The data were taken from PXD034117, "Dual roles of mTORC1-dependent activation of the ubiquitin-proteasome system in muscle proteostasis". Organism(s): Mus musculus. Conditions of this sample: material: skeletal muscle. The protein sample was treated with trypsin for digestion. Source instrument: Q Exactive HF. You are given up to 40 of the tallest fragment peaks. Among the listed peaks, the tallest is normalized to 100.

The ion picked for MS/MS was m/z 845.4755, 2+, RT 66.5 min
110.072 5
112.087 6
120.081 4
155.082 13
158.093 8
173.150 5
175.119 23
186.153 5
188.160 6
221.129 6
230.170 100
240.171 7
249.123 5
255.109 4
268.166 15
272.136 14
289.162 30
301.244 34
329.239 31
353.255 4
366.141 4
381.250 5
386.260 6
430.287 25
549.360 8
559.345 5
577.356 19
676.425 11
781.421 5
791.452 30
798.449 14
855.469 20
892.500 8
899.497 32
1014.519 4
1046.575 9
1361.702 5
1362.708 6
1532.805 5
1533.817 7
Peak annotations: 175.119 [y1+], 289.162 [y2+], 798.449 [y7+], 899.497 [y8+], 1014.519 [y9+], 1361.702 [y12+], 329.239 [b1+], 430.287 [b2+], 577.356 [b3+], 676.425 [b4+], 791.452 [b5+], 892.500 [b6+], 1046.575 [b8+], 158.093 [y1-NH3+], 272.136 [y2-NH3+], 781.421 [y7-NH3+], 559.345 [b3-H2O+], 301.244 [a1+], 549.360 [a3+], 155.082 [int. PG], 221.129 [int. TF-CO], 249.123 [int. TF], 268.166 [int. PGI], 381.250 [int. PGII], 112.087 [imm R-NH3], 120.081 [imm F], 230.170 [intact tag], 1362.708 [y12+ isotope]
Suggested sequence: [TMT6plex]-VTFVDTPGIIENR
Confidence: 99%
Alternative assignments: none
Modified residues: a TMT 6/10/11-plex tag on the N-terminus; Mass error: +3.8 ppm; Matched intensity: 86%; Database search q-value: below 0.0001; Protein match: Sarcalumenin (Srl, Q7TQ48); Neutral mass: 1688.936 Da; Order not fixed by the main ion series: P7-G8, I9-E11